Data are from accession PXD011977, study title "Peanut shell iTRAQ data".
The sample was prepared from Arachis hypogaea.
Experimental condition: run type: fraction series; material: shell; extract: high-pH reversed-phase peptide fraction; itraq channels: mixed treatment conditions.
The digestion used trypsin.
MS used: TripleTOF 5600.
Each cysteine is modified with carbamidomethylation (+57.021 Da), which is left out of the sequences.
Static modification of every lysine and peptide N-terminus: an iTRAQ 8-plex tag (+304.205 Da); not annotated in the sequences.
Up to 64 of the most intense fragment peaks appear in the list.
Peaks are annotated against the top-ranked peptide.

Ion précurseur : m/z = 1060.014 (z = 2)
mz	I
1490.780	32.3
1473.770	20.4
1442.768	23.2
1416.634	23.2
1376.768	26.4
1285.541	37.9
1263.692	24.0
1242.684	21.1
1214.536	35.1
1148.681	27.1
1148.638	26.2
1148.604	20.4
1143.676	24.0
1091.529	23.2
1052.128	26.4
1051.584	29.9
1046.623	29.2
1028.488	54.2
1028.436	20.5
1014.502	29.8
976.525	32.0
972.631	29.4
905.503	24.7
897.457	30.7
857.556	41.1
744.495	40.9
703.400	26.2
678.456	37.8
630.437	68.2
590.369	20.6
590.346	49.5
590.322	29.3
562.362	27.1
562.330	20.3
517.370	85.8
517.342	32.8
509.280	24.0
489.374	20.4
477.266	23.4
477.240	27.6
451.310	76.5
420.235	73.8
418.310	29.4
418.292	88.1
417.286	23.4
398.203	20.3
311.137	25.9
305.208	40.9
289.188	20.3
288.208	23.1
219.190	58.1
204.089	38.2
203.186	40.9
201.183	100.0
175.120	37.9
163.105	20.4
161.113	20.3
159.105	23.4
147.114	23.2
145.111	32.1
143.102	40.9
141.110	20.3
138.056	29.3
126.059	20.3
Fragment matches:
  175.120 y1
  288.208 y2
  420.235 b1
  477.266 b2
  590.346 b3
  897.457 y9
  905.503 b6
  976.525 b7
  1028.488 y10
  1214.536 y12
  1416.634 y14
Assignment: N(+0.98)GILMAADMGGSYGSTLR
Confidence in the match: 0.99
Could also be: n/a
Intensity explained: 19%; Bond coverage: 10 of 17; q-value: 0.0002; Precursor neutral mass: 2118.013 Da